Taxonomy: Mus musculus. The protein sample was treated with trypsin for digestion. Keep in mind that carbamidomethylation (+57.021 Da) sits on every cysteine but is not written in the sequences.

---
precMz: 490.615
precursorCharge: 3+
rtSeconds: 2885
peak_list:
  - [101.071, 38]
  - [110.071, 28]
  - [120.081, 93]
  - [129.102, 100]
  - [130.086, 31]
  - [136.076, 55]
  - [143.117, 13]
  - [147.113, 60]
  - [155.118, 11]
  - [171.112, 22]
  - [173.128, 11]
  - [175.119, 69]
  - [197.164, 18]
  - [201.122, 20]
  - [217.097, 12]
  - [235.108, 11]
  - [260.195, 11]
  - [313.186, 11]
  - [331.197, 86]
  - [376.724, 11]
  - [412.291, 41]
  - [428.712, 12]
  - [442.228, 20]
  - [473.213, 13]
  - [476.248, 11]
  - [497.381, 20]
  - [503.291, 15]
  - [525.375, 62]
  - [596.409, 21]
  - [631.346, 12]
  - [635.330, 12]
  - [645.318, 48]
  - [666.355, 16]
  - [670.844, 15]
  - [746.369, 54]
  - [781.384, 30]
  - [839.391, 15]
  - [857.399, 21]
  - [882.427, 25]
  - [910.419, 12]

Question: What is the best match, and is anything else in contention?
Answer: KVALIAQTGEQPSK
How sure: 99%

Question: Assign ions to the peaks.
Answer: 101.071 is immonium Q, 129.102 is y1-H2O, 130.086 is y1-NH3, 147.113 is y1, 313.186 is y3-H2O, 331.197 is y3, 412.291 is b4, 428.712 is y8-H2O^2+, 442.228 is y4-NH3, 497.381 is a5, 525.375 is b5, 596.409 is b6, 645.318 is y6, 746.369 is y7, 857.399 is y8-NH3

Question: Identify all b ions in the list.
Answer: b4, b5 and b6.

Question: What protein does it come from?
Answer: Protein 4.2 (Epb42, P49222), residues 58 to 71.

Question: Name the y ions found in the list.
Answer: y1, y3, y6 and y7.